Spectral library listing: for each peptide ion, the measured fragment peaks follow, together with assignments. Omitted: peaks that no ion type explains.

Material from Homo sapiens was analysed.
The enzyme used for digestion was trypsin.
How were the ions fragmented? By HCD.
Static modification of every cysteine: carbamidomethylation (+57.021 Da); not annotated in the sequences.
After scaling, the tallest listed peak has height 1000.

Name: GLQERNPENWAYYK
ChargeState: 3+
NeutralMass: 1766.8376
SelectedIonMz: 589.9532
peaks:
- {mass: 227.102, I: 156, ann: "int PE"}
- {mass: 292.163, I: 82, ann: "y2-H2O"}
- {mass: 299.171, I: 77, ann: "b3"}
- {mass: 310.178, I: 366, ann: "y2"}
- {mass: 473.238, I: 430, ann: "y3"}
- {mass: 528.249, I: 187, ann: "int QERN"}
- {mass: 535.751, I: 95, ann: "y8++"}
- {mass: 544.280, I: 375, ann: "y4"}
- {mass: 584.313, I: 159, ann: "b5"}
- {mass: 670.357, I: 92, ann: "a6"}
- {mass: 670.826, I: 231, ann: "y10++"}
- {mass: 698.359, I: 618, ann: "b6"}
- {mass: 726.341, I: 87, ann: "y11-H2O++"}
- {mass: 730.349, I: 218, ann: "y5"}
- {mass: 735.342, I: 487, ann: "y11++"}
- {mass: 790.856, I: 359, ann: "y12-NH3++"}
- {mass: 799.371, I: 1000, ann: "y12++"}
- {mass: 844.399, I: 639, ann: "y6"}
- {mass: 924.451, I: 77, ann: "b8"}
Confidence: confident, 99%